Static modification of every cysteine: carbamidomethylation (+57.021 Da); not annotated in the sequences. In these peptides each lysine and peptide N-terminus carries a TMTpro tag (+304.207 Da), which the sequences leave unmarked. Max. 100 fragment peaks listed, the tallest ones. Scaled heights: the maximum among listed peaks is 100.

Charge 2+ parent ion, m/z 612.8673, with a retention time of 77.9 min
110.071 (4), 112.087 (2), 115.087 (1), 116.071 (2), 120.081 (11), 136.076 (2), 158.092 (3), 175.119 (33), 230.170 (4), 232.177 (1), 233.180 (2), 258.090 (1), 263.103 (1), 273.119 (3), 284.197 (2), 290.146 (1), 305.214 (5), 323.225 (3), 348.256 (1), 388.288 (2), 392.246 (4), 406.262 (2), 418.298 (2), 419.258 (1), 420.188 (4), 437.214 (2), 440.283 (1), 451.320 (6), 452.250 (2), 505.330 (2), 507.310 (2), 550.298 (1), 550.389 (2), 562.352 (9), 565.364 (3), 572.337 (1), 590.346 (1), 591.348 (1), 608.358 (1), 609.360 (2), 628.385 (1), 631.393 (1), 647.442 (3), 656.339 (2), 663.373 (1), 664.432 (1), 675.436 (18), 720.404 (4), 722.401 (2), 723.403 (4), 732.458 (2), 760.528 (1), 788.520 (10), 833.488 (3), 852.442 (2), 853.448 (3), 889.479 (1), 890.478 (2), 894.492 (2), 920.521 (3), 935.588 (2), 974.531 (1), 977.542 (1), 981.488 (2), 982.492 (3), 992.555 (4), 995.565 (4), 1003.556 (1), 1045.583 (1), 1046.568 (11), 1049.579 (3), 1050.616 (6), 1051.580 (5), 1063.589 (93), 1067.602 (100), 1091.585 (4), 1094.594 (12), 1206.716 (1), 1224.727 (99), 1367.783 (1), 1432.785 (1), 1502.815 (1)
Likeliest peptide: SLGLIFDR - confident
Formula: C50[13C]7H94N12[15N]2O15
Error: +0.2 ppm
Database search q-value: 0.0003
Species: Rattus norvegicus
Assignments:
immonium R-NH3	112.087
immonium F	120.081
y1-NH3+	158.092
y1+	175.119
y2-NH3+	273.119
internal LGL	284.197
y2+	290.146
whole tag	305.214
b1+	392.246
y3-NH3+	420.188
y3+	437.214
b2+	505.330
y4+	550.298
b3+	562.352
a4+	647.442
b4+	675.436
y6+	720.404
a5+	760.528
b5+	788.520
y7+	833.488
b6+	935.588
b7+	1050.616
parent+	1224.727

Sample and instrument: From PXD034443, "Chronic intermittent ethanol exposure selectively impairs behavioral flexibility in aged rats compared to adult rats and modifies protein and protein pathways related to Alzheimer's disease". Source organism: Rattus norvegicus. Sample details: material: hippocampus; time: aged (70 weeks old at start); tmt mix: ethanol gavage and water gavage rats; fraction: 13. Proteins were subjected to digestion with trypsin. The instrument in this experiment was Q Exactive HF.